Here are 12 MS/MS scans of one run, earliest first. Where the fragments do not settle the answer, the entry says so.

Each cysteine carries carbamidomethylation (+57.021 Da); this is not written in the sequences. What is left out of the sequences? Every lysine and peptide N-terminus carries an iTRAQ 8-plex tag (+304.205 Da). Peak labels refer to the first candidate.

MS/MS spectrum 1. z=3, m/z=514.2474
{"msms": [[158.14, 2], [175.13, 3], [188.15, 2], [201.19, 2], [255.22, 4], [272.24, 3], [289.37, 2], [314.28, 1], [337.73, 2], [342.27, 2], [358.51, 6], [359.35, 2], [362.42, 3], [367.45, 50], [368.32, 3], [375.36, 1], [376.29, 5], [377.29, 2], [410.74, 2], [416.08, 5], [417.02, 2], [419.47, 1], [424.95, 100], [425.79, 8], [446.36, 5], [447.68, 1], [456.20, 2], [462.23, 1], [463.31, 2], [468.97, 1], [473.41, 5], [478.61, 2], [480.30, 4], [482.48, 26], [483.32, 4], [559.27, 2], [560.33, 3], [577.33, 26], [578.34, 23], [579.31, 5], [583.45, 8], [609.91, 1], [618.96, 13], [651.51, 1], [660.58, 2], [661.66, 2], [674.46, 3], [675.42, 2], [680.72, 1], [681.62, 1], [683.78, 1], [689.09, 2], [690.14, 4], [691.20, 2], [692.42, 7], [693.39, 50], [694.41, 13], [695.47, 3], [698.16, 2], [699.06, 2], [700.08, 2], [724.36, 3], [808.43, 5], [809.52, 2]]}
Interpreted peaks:
y1 +R: 175.13
y3 +SW(+31.99): 480.30
y4 +P: 577.33
y5²⁺ +R: 367.45
y6²⁺ +D: 424.95
y7²⁺ +D: 482.48
b1 +G: 362.42
b2 +T: 463.31
b4 +DD: 693.39
b5 +D: 808.43
y2-NH3: 376.29
y2-NH3+i: 377.29
b4+i: 694.41
b5+i: 809.52
Ranked matches:
#1 GTDDDRPSW(+31.99)R [0.90]
Molecular formula: C56[13C]7H97N20[15N]O24
Mass error: -1.1 ppm
Share of listed intensity explained: 63%
Observed mass: 1539.720 Da

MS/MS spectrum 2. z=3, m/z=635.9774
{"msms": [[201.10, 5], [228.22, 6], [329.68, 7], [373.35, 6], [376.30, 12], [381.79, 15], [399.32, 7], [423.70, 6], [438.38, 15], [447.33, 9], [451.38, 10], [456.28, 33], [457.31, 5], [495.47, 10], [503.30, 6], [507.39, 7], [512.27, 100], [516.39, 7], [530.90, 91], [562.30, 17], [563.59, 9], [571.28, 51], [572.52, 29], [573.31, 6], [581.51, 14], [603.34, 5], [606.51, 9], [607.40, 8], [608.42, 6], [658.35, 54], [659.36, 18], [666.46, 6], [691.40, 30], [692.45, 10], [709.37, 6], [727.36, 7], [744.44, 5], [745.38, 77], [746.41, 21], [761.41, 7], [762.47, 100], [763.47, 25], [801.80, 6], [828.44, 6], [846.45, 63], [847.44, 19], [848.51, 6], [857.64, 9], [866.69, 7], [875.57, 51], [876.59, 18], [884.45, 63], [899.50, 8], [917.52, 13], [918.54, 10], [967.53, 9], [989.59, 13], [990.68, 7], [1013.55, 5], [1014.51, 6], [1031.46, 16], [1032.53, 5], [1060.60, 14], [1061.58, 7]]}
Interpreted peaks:
y3 +SHR: 399.32
y4 +G: 456.28
y5 +N(+0.98): 571.28
y6 +S: 658.35
y6²⁺: 329.68
y7 +S: 745.38
y7²⁺: 373.35
y8 +T: 846.45
y8²⁺: 423.70
y9 +A: 917.52
y10 +N: 1031.46
y10²⁺: 516.39
b1 +A: 376.30
b2 +A: 447.33
b3 +D: 562.30
b4 +E: 691.40
b5 +A: 762.47
b5²⁺: 381.79
b6 +L: 875.57
b7 +N: 989.59
b7²⁺: 495.47
b8 +A: 1060.60
b8²⁺: 530.90
b9²⁺ +T: 581.51
b15²⁺: 866.69
y7-H2O: 727.36
y8-H2O: 828.44
y9-H2O: 899.50
y10-NH3: 1014.51
y10-H2O²⁺: 507.39
b5-H2O: 744.44
b6²⁺ or y4-H2O: 438.38
y4+i: 457.31
y6+i: 659.36
b4+i: 692.45
y7+i: 746.41
b5+i: 763.47
y8+i: 847.44
b6+i: 876.59
y9+i: 918.54
b7+i: 990.68
y10+i: 1032.53
b8+i: 1061.58
Ranked matches:
#1 AADEALNATSSN(+0.98)GSHR [0.95]
Molecular formula: C69[13C]7H124N25[15N]O31
Mass error: -1.4 ppm
Share of listed intensity explained: 74%
Observed mass: 1904.910 Da

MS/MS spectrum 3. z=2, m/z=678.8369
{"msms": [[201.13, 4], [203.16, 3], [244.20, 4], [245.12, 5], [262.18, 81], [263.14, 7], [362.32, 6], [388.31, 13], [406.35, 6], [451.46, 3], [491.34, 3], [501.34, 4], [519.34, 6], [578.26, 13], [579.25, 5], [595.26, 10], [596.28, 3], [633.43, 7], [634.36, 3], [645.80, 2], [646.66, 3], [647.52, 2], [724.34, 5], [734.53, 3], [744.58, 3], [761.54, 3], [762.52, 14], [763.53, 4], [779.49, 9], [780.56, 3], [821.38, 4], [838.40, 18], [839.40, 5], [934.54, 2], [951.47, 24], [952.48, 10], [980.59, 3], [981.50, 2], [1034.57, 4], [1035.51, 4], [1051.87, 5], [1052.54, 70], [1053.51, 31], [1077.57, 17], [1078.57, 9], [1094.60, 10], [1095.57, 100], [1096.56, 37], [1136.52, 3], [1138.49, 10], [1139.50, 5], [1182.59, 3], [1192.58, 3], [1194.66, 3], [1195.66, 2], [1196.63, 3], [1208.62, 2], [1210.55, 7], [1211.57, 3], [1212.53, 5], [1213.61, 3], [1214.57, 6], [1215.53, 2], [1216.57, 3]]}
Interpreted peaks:
y2 +SR: 262.18
y4 +W(+31.99)D: 595.26
y5 +E: 724.34
y6 +N: 838.40
y7 +L: 951.47
b1 +T: 406.35
b2 +L: 519.34
b3 +N: 633.43
b4 +E: 762.52
b5 +W(+31.99): 980.59
b6 +D: 1095.57
b7 +S: 1182.59
y2-H2O: 244.20
y2-NH3: 245.12
y4-NH3: 578.26
y6-NH3: 821.38
b2-H2O: 501.34
b6-H2O: 1077.57
a2: 491.34
y4-NH3+i: 579.25
y4+i: 596.28
b3+i: 634.36
b4+i: 763.53
y6+i: 839.40
y7+i: 952.48
b5+i: 981.50
b6+i: 1096.56
Ranked matches:
#1 TLNEW(+31.99)DSR [0.90]
Molecular formula: C50[13C]7H89N16[15N]O21
Mass error: -2.3 ppm
Share of listed intensity explained: 60%
Observed mass: 1355.659 Da

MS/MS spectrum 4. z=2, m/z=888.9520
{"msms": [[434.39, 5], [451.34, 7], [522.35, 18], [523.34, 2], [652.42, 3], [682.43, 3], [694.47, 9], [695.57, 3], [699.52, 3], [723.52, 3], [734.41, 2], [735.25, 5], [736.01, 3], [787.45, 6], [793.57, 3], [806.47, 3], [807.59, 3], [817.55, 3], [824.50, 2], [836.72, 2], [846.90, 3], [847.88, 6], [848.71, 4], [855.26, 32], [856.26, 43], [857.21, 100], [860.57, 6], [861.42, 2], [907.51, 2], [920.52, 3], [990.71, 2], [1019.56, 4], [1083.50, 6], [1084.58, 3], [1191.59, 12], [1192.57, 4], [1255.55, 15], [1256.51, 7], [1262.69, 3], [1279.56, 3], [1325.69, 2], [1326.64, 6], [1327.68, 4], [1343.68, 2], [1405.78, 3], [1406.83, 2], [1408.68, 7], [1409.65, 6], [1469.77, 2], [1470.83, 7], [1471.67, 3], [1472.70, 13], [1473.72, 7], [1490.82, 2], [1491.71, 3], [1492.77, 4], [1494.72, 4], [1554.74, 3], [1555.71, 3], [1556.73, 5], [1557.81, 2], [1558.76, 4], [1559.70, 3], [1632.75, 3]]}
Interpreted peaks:
y1 +K: 451.34
y2 +A: 522.35
y4 +GD: 694.47
y5 +V: 793.57
y6 +N: 907.51
y9 +W(+31.99)AM(+15.99): 1343.68
b2 +EW(+31.99): 652.42
b3 +A: 723.52
b6 +M(+15.99)NV: 1083.50
b8 +GD: 1255.55
y9-H2O: 1325.69
y2+i: 523.34
y4+i: 695.57
b6+i: 1084.58
b8+i: 1256.51
Ranked matches:
#1 EW(+31.99)AM(+15.99)NVGDAK [0.40]
#2 something else [0.60]
Observed mass: 1775.889 Da

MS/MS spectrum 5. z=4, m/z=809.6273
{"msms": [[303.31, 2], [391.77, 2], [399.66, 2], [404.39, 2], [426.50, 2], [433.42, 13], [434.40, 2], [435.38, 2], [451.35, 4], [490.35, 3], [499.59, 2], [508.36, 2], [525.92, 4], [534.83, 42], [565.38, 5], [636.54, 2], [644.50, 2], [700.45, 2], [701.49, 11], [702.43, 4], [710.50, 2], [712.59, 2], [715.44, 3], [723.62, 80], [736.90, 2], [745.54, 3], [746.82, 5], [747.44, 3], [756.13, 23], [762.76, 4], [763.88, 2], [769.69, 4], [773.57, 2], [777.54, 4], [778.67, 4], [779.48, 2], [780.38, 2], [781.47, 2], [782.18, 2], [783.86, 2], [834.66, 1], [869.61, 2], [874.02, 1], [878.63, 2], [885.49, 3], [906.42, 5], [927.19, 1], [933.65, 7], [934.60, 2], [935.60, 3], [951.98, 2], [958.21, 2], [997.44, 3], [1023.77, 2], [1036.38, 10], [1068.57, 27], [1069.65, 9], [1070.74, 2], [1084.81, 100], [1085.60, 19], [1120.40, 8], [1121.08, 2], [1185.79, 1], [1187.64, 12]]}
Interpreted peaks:
y6: 777.54
y17²⁺: 1036.38
y18²⁺ +P: 1084.81
y18³⁺: 723.62
b1 +Q: 433.42
b2 +G: 490.35
b5 +PGG: 701.49
b7 +PA: 869.61
b8 +Q: 997.44
b9 +A: 1068.57
b9²⁺: 534.83
b6-NH3: 781.47
y19²⁺ or y9-H2O: 1120.40
b1+i: 434.40
b5+i: 702.43
b9+i: 1069.65
Ranked matches:
#1 QGPGGPAQAPPYP(+15.99)GMNRTDDMM(+31.99)VPDQR [0.25]
#2 something else [0.75]
Observed mass: 3234.480 Da

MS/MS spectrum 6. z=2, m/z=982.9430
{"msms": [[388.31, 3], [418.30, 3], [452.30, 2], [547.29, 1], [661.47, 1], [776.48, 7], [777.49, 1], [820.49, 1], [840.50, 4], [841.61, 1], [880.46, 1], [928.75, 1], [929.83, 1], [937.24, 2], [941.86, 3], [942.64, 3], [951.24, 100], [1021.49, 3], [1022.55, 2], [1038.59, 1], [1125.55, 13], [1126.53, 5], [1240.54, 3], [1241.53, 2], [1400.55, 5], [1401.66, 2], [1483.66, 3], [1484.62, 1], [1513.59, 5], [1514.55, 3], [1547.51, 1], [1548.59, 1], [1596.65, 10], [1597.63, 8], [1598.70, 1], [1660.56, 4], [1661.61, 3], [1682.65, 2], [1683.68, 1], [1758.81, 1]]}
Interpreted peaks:
y4: 418.30
y9: 1125.55
y10 +D: 1240.54
y12 +LC: 1513.59
b1 +M(+15.99): 452.30
b4 +LCD: 840.50
y8-NH3: 1021.49
b4+i: 841.61
y8-NH3+i: 1022.55
y9+i: 1126.53
y10+i: 1241.53
y12+i: 1514.55
Ranked matches:
#1 M(+15.99)LCDSW(+31.99)CIEAATR [0.40]
#2 something else [0.60]
Observed mass: 1963.871 Da

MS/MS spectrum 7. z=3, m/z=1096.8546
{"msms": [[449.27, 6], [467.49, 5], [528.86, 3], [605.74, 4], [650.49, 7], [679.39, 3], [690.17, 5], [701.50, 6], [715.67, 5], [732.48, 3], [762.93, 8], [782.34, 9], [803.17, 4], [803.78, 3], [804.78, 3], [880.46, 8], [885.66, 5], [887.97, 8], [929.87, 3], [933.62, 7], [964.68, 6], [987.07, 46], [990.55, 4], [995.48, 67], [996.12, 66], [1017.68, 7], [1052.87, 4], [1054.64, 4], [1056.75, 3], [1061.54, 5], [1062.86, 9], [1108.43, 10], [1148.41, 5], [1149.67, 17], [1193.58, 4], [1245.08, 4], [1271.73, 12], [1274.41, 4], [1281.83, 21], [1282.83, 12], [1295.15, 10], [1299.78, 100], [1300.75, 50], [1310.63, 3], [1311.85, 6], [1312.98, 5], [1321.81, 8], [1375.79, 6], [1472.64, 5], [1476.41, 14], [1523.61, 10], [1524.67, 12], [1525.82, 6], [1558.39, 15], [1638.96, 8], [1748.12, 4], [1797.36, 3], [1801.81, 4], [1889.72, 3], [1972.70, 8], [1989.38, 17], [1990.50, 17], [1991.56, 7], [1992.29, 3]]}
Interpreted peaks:
y5: 701.50
y7 +AW(+31.99): 990.55
y8 +A: 1061.54
y9 +S: 1148.41
y12 +PDY: 1523.61
y17²⁺: 995.48
y20²⁺ +PGA: 1108.43
y23²⁺ +GGG: 1193.58
b8: 1017.68
b12: 1299.78
b27²⁺: 1476.41
b12-H2O: 1281.83
a12: 1271.73
b12-H2O+i: 1282.83
b12+i: 1300.75
y12+i: 1524.67
Ranked matches:
#1 QAQVATGGGPGAPPGSQPDYSAAW(+31.99)AEYYR [0.40]
#2 something else [0.60]
Observed mass: 3287.542 Da

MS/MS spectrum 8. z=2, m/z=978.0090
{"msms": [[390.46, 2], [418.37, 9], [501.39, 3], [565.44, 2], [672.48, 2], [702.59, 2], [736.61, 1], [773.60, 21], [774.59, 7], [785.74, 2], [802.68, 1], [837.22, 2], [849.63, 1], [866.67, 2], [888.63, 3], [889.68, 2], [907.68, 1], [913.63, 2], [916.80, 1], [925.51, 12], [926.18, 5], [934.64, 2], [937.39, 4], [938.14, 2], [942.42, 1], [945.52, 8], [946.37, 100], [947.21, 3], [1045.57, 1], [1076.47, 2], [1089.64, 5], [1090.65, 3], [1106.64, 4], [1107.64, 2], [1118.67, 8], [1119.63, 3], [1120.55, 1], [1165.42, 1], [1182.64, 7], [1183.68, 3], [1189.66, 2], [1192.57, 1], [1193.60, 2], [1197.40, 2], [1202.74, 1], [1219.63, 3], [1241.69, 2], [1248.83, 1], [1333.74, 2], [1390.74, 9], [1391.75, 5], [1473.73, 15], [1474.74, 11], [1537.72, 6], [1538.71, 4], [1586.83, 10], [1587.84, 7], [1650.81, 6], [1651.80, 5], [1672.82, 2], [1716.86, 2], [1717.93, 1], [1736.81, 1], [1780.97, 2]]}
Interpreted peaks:
y6: 702.59
y7 +A: 773.60
y8 +D: 888.63
y9 +W(+31.99): 1106.64
y10 +I: 1219.63
y12 +GN: 1390.74
y13 +M(+15.99): 1537.72
b1 +I: 418.37
b7: 1182.64
b13: 1780.97
y9-NH3: 1089.64
y7+i: 774.59
y8+i: 889.68
y9-NH3+i: 1090.65
y9+i: 1107.64
b7+i: 1183.68
y12+i: 1391.75
y13+i: 1538.71
Ranked matches:
#1 IM(+15.99)GNIW(+31.99)DASLVVER [0.90]
Molecular formula: C78[13C]7H139N22[15N]O27S
Mass error: -5.2 ppm
Share of listed intensity explained: 28%
Observed mass: 1954.003 Da

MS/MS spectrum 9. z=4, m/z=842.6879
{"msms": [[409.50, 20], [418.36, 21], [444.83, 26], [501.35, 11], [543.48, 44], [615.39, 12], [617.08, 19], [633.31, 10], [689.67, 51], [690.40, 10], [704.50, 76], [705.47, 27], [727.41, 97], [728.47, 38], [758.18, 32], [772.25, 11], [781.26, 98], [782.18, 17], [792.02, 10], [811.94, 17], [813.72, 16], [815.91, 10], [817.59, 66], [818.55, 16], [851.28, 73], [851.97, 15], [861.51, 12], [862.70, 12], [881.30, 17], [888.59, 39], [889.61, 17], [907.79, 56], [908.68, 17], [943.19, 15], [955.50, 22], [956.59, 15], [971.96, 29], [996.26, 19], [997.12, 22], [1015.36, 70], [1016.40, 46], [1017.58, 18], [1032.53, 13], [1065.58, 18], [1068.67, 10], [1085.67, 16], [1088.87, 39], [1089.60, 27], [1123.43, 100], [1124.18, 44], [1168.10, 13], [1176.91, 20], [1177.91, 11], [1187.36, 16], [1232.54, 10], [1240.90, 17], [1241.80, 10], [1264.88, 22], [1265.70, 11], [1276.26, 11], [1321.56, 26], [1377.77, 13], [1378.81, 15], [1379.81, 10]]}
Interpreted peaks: none made
Ranked matches: none found
Observed mass: 3366.722 Da

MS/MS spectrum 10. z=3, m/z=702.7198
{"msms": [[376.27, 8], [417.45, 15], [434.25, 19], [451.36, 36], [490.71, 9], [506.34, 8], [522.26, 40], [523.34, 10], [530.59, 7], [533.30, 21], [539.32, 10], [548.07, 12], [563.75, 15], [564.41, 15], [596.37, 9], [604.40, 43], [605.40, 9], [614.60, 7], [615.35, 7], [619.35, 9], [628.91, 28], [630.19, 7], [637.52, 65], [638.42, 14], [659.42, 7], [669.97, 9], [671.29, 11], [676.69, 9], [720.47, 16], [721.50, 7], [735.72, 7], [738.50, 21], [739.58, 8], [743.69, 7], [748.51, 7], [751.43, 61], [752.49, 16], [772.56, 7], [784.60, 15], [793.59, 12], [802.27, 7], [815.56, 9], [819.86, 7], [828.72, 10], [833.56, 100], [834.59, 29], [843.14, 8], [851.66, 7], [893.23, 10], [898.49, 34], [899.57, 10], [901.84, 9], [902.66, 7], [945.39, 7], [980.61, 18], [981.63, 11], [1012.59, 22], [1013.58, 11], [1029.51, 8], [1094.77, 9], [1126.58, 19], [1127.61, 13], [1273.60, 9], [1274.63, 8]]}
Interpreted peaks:
y1 +K: 451.36
y2 +A: 522.26
y4 +T(-18.01)D: 720.47
y5 +L: 833.56
y5²⁺: 417.45
y6 +F: 980.61
y6²⁺: 490.71
y7 +N: 1094.77
y7²⁺: 548.07
b1 +E: 434.25
b2 +V: 533.30
b3 +A: 604.40
b4 +F: 751.43
b5 +F: 898.49
b6 +N: 1012.59
b7 +N: 1126.58
b7²⁺: 563.75
b8 +F: 1273.60
b10²⁺ +LT(-18.01): 735.72
y5-H2O: 815.56
y3 or b8²⁺: 637.52
b12²⁺ or y12-NH3²⁺: 828.72
y2+i: 523.34
b3+i: 605.40
y4+i: 721.50
b4+i: 752.49
y5+i: 834.59
b5+i: 899.57
y6+i: 981.63
b6+i: 1013.58
b7+i: 1127.61
b8+i: 1274.63
Ranked matches:
#1 EVAFFNNFLT(-18.01)DAK [0.45]
#2 EVAFFNNFLTD(-18.01)AK [0.35]
#3 something else [0.20]
Localization is not certain.
Observed mass: 2105.138 Da

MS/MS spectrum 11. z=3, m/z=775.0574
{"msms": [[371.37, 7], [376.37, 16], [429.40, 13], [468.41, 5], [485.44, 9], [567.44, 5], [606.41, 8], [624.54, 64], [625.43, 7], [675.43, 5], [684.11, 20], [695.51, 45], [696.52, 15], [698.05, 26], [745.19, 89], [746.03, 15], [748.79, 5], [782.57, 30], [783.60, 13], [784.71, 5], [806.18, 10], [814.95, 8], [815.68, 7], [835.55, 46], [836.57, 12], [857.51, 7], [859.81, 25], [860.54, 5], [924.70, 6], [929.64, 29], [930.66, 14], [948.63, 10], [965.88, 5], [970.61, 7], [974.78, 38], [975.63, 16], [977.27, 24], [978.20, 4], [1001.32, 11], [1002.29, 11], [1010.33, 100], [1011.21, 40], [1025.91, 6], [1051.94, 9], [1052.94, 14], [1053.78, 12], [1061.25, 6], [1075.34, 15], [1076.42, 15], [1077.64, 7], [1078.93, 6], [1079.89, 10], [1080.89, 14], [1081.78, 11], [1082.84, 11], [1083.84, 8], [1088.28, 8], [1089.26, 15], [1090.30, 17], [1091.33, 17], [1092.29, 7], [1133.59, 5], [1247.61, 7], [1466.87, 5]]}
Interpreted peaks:
y3 +PVR: 371.37
y4 +N: 485.44
y6 +PL: 695.51
y7 +S: 782.57
y8 +F: 929.64
y12: 1466.87
y14²⁺ +ND(+21.98): 859.81
y16²⁺ +TE: 974.78
b1 +A: 376.37
b3 +TE: 606.41
b5 +ND(+21.98): 857.51
b5²⁺: 429.40
b6 +I: 970.61
b7 +Y: 1133.59
b8 +N: 1247.61
b8²⁺: 624.54
b9²⁺ +F: 698.05
b11²⁺ +FS: 814.95
b14²⁺ +PLN: 977.27
b16²⁺ +PV: 1075.34
y4-NH3: 468.41
b11-H2O²⁺: 806.18
y6+i: 696.52
y7+i: 783.60
y8+i: 930.66
Ranked matches:
#1 ATENDIYNFFSPLNPVR, carrying a sodium ion in place of a proton (+21.982 Da) at an undetermined site [0.90]
Observed mass: 2322.150 Da

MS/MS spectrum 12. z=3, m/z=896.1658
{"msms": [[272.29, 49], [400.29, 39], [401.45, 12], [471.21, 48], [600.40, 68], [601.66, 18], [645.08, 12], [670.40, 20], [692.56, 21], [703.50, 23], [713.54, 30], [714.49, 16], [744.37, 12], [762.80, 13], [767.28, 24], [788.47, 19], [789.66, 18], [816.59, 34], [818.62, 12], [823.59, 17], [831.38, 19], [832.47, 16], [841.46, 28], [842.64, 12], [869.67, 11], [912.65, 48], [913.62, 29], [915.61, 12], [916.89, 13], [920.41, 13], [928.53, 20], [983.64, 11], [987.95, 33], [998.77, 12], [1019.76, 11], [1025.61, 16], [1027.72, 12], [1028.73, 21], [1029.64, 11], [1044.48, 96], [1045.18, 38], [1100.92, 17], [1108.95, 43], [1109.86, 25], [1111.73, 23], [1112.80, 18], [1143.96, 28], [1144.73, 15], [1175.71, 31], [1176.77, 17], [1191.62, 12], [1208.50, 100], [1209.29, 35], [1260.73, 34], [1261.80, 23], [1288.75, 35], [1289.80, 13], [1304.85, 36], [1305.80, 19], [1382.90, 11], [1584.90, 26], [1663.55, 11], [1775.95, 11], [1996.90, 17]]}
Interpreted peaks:
y2 +PR: 272.29
y3 +Q: 400.29
y4 +A: 471.21
y5 +E: 600.40
y6 +I: 713.54
y7 +Q: 841.46
y8 +A: 912.65
y9 +L: 1025.61
b5: 703.50
b6 +L: 816.59
b8 +PD: 1028.73
b9 +F: 1175.71
b10 +L: 1288.75
b10²⁺: 645.08
b13²⁺ +P(+15.99)FL: 831.38
b16²⁺ +LAQ: 987.95
b17²⁺ +I: 1044.48
b18²⁺ +E: 1108.95
b20²⁺ +AQ: 1208.50
y7-H2O: 823.59
y17-H2O²⁺: 983.64
b11-H2O²⁺: 692.56
y3+i: 401.45
y6+i: 714.49
y7+i: 842.64
b8+i: 1029.64
b9+i: 1176.77
b10+i: 1289.80
Ranked matches:
#1 VGAGNLPDFLP(+15.99)FLLAQIEAQPR [0.40]
#2 VGAGNLP(+15.99)DFLPFLLAQIEAQPR [0.30]
#3 something else [0.30]
Localization is not certain.
Observed mass: 2685.476 Da

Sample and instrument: The sample was obtained from Rattus rattus. Recorded for this sample: material: INS-1E insulinoma cells; strain: INS-1E. Digestion was done with trypsin. Precursors were fragmented using CID; instrument: LTQ Orbitrap Velos. The fragment scans are low resolution (about ±0.5 m/z).